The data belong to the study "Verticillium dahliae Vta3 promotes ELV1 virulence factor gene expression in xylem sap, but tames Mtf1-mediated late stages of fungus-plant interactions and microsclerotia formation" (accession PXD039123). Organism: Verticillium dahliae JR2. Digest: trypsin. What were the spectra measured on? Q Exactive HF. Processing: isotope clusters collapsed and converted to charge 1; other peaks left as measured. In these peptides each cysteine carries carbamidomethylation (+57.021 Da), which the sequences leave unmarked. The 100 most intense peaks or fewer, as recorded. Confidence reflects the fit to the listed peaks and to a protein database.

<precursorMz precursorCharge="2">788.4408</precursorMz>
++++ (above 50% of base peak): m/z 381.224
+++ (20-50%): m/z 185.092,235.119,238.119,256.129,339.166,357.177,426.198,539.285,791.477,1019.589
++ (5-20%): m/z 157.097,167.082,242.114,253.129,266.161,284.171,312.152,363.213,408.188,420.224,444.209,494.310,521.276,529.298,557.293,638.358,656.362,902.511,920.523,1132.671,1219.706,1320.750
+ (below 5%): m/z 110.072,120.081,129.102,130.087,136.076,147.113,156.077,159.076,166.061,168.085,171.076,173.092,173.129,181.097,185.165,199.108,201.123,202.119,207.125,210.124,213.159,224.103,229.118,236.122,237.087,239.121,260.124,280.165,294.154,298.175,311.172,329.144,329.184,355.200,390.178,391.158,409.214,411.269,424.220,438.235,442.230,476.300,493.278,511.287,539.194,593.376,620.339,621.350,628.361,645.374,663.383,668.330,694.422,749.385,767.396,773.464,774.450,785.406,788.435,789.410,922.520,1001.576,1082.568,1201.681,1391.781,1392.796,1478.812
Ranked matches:
1. PSATSIVEPTVLPHK (confident, 99%)
PTMs: none
Formula: C71H118N18O22
Share of listed intensity explained: 86%
Bond coverage: 14 of 14
Precursor neutral mass: 1574.867 Da
Termini: one end was not made by the enzyme
Residues the ladder does not order: none
Peak assignments: imm. H at 110.072; y1-18 at 129.102; y1-17 at 130.087; y1 at 147.113; a2 at 157.097; SA internal at 159.076; b2-18 at 167.082; b2-18 M+1 at 168.085; AT internal at 173.092; SI-28 internal at 173.129; PT-18 internal at 181.097; b2 at 185.092; IV-28 internal at 185.165; PT internal at 199.108; SI internal at 201.123; PH-28 internal at 207.125; IV internal at 213.159; VE internal at 229.118; PH internal at 235.119; PH internal M+1 at 236.122; b3-18 at 238.119; b3-18 M+1 at 239.121; SAT-18 internal at 242.114; b3 at 256.129; SAT internal at 260.124; y2-18 at 266.161; PTV-18 internal at 280.165; y2 at 284.171; PTV internal at 298.175; a4 at 329.184; b4-18 at 339.166; b4 at 357.177; y3-18 at 363.213; y3 at 381.224; b5-18 at 426.198; b5 at 444.209; y4-18 at 476.300; y4 at 494.310; a6 at 529.298; b6-18 at 539.285; b6 at 557.293; y5 at 593.376; PTVLPH internal at 645.374; b7 at 656.362; y6 at 694.422; b8-18 at 767.396; y7-18 at 773.464; y7-17 at 774.450; b8 at 785.406; precursor(2+) at 788.435; y7 at 791.477; y8-18 at 902.511; y8 at 920.523; y9-18 at 1001.576; y9 at 1019.589; b11 at 1082.568; y10 at 1132.671; y11 at 1219.706; y12 at 1320.750; y13 at 1391.781; y13 M+1 at 1392.796; y14 at 1478.812